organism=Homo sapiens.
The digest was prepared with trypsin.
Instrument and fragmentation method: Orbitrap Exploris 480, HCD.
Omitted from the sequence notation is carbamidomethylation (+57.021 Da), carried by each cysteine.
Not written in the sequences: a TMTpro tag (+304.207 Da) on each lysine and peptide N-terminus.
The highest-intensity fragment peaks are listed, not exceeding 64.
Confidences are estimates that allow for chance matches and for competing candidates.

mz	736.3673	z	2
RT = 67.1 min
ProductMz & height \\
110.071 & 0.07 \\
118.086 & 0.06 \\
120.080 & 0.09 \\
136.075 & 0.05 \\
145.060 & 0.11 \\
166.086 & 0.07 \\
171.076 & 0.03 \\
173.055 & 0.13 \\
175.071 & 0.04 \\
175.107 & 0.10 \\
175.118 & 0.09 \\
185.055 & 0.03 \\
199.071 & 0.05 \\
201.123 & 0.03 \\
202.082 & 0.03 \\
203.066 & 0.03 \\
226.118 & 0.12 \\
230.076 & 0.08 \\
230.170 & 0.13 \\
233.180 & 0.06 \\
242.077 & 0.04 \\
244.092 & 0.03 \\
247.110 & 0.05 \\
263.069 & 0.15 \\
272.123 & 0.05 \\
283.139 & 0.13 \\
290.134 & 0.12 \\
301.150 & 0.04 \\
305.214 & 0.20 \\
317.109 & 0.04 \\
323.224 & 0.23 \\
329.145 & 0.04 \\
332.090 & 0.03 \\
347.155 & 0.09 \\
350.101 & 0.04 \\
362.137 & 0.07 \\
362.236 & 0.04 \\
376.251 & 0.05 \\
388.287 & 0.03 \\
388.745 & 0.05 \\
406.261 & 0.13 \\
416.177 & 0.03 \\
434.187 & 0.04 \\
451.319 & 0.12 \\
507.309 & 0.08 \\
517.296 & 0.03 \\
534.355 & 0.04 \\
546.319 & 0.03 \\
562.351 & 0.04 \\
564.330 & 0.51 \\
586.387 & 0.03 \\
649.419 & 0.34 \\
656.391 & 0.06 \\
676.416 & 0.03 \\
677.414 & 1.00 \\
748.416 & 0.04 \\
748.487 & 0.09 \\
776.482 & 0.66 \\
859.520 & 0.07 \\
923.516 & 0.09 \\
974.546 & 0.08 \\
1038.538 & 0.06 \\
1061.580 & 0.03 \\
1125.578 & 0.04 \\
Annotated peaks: 118.086 -> y1; 175.107 -> y2; 290.134 -> y3; 347.155 -> y4; 434.187 -> y5; 406.261 -> b1; 507.309 -> b2; 564.330 -> b3; 677.414 -> b4; 776.482 -> b5; 923.516 -> b6; 1038.538 -> b7; 1125.578 -> b8; 272.123 -> y3-H2O; 329.145 -> y4-H2O; 416.177 -> y5-H2O; 546.319 -> b3-H2O; 859.520 -> b6-CH4SO; 974.546 -> b7-CH4SO; 1061.580 -> b8-CH4SO; 649.419 -> a4; 748.487 -> a5; 145.060 -> internal SG; 173.055 -> internal GD; 175.071 -> internal DS-CO; 185.055 -> internal DS-H2O; 203.066 -> internal DS; 230.076 -> internal GDG; 247.110 -> internal VM[Oxidation]; 263.069 -> internal M[Oxidation]D; 317.109 -> internal SGDG; 332.090 -> internal M[Oxidation]DS-H2O; 350.101 -> internal M[Oxidation]DS; 362.137 -> internal VM[Oxidation]D; 305.214 -> cleaved tag
Rank 1: TTGIVM[Oxidation]DSGDGV
Confidence: 99%
Other candidates: nothing close
Formula: C54[13C]7H103N13[15N]2O24S | Monoisotopic mass: 1470.7197 Da | Precursor error: +0.3 ppm | Bond coverage: 11 of 11 | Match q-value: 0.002 | Observed mass: 1470.720 Da